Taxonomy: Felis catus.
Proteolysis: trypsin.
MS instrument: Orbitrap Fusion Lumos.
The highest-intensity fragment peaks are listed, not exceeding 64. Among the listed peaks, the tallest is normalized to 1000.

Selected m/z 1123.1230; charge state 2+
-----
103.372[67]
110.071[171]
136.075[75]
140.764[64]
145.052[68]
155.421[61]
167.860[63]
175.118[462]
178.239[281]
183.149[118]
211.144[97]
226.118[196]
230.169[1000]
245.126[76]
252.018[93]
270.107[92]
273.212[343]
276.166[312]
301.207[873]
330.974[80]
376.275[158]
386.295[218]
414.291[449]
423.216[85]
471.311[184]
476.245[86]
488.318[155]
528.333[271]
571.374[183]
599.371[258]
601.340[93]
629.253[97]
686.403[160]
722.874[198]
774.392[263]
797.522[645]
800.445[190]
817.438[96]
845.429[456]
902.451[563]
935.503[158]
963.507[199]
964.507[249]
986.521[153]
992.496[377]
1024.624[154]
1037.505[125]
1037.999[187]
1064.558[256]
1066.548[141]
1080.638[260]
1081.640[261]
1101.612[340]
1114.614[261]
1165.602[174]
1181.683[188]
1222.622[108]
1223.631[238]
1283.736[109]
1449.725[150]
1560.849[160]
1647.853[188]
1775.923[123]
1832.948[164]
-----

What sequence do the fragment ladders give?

The uncharged mass of the precursor at m/z 1123.1230 (2+) is 2244.231 Da.

The y series is read from the C-terminus and starts from water plus a proton (19.018):
y1 175.118: +156.100 = R
y? 488.318: +313.200 = residues not identified by this step
y? 797.522: +309.204 = residues not identified by this step
y? 1080.638: +283.116 = a gap (could be P + W, in either order)
y? 1181.683: +101.045 = T
Mass difference, last y ion to MH+: 1063.56 = residues not identified by this step

b series read N-terminus first; origin at a proton (1.007):
b1 301.207: +300.200 = A with the terminal +229.16
b2 414.291: +113.084 = L/I
b3 471.311: +57.020 = G
b4 528.333: +57.022 = G
b5 599.371: +71.038 = A
b6 686.403: +87.032 = S
b? 800.445: +114.042 = a mass that would fit N, or G + G
b? 963.507: +163.062 = Y
b? 1064.558: +101.051 = T
b? 1165.602: +101.044 = T
b? 1222.622: +57.020 = G

From b 1222.622, y 797.522 and the neutral mass: 226.10 = a gap (could be E + P, in either order)

From these steps alone: [TMT6plex]-ALGGAS[gap 114.042]YTTG[gap 226.10][gap 309.204][gap 313.200]R. L stands for leucine or isoleucine, which have the same mass.

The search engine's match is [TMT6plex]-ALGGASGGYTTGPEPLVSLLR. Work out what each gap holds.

Gap 114.042 -> GG (114.043)
Gap 226.10 -> PE (226.095)
Gap 309.204 -> PLV (309.205)
Gap 313.200 -> SLL (313.200)
Whole peptide: calculated 2244.232 Da, measured 2244.231.

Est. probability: 99%
Explained peaks: imm Y 136.075; y1 175.118; int(PL-CO) 183.149; int(PL) 211.144; intact tag 230.169; a1 273.212; b1 301.207; a2 386.295; b2 414.291; b3 471.311; y4 488.318; b4 528.333; a5 571.374; b5 599.371; b6 686.403; y7 797.522; b8 800.445; b9 963.507; y20-NH3++ 964.507; b10 1064.558; y10 1080.638; y10 M+1 1081.640; precursor-NH3++ 1114.614; b11 1165.602; y11 1181.683; b12 1222.622